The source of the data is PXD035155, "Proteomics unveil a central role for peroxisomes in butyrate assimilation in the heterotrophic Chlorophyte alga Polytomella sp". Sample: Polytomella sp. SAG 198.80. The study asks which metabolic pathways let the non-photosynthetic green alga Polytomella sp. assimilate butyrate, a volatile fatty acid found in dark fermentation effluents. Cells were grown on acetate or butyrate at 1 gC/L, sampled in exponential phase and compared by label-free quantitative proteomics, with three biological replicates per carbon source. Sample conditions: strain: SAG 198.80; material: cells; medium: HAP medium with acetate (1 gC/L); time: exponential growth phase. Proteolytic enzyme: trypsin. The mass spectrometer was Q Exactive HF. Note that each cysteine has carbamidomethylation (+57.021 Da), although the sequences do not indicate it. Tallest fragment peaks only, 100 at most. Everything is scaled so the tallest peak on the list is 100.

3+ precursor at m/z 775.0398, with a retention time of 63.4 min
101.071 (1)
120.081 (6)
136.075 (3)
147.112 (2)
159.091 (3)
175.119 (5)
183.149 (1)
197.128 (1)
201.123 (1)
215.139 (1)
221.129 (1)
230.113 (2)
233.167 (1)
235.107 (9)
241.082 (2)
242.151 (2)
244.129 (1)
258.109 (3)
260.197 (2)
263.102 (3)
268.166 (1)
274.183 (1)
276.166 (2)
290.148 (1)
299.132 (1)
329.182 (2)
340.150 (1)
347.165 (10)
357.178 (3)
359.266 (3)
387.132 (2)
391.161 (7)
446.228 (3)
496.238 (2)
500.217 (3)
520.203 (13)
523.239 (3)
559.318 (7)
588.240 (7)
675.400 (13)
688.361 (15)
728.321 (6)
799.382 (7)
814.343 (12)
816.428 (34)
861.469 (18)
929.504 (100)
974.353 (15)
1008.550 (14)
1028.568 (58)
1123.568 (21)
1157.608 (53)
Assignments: 147.112 y1; 260.197 y2; 359.266 y3; 675.400 y6; 861.469 y7; 1008.550 y8; 1123.568 y9; 588.240 b6; 814.343 b8; 974.353 b9; 329.182 internal-TQV; 387.132 internal-PEC; 500.217 internal-PECL; 728.321 internal-PECLLD; 101.071 imm(Q); 120.081 imm(F); 159.091 imm(W)
Rank 1: MAAGQEPECLLDFWSTQVLK
Match confidence: confident, 99%
Also possible: none
Modifications: only the fixed ones
Molecular formula: C103H159N25O32S2
Calculated mass: 2322.1024 Da
Mass error: -2.1 ppm
Cleavages seen: 10 of 19
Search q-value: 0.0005
Order not shown by the fragments: M1-E6, P7-E8, S15-Q17